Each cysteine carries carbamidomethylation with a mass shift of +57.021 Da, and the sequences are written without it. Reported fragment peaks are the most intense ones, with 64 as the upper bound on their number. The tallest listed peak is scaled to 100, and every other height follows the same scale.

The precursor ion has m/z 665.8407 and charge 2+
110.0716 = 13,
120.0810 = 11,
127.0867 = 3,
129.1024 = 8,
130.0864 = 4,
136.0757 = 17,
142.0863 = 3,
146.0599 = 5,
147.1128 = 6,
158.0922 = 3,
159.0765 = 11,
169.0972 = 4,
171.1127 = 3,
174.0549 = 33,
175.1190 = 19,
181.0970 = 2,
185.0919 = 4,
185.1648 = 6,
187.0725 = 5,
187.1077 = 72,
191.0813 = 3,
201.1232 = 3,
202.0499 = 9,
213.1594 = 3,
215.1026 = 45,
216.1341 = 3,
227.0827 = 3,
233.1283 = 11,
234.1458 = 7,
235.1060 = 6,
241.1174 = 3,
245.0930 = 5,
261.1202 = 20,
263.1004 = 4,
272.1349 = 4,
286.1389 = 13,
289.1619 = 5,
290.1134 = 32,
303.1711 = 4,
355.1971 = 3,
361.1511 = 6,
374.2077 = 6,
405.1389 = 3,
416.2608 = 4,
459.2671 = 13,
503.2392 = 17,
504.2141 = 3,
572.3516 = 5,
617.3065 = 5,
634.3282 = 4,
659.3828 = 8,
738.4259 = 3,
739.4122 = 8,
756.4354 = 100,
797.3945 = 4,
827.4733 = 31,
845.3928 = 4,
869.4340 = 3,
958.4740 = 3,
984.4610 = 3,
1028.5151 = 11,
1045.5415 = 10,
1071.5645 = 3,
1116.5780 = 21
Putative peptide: DVAW[+31.9898]APSLGLNR, 90%
Mods: dioxidation on W4
Chemical formula: C58H91N17O19
Share of listed intensity explained: 62%
Bonds covered: 9 of 11
Protein match: Protein SEC13 homolog (LOC118275342, A0A2H1V4N6)
Measured neutral mass: 1329.667 Da
Peak labels: 158.0922 y1-17, 169.0972 internal AP, 171.1127 internal VA, 175.1190 y1, 185.0919 internal PS, 187.1077 a2, 201.1232 internal SL, 215.1026 b2, 272.1349 y2-17, 286.1389 b3, 289.1619 y2, 290.1134 internal AW[+31.9898], 355.1971 internal PSLG, 361.1511 internal AW[+31.9898]A, 459.2671 y4, 504.2141 b4, 572.3516 y5, 659.3828 y6, 738.4259 y7-18, 739.4122 y7-17, 756.4354 y7, 827.4733 y8, 1028.5151 y9-17, 1045.5415 y9, 1116.5780 y10

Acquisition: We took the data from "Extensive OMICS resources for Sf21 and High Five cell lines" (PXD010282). The study's record names Spodoptera frugiperda and Trichoplusia ni. The enzyme used for digestion was trypsin. The peak lists were processed by MaxQuant, which moves fragments of known charge to their 1+ m/z.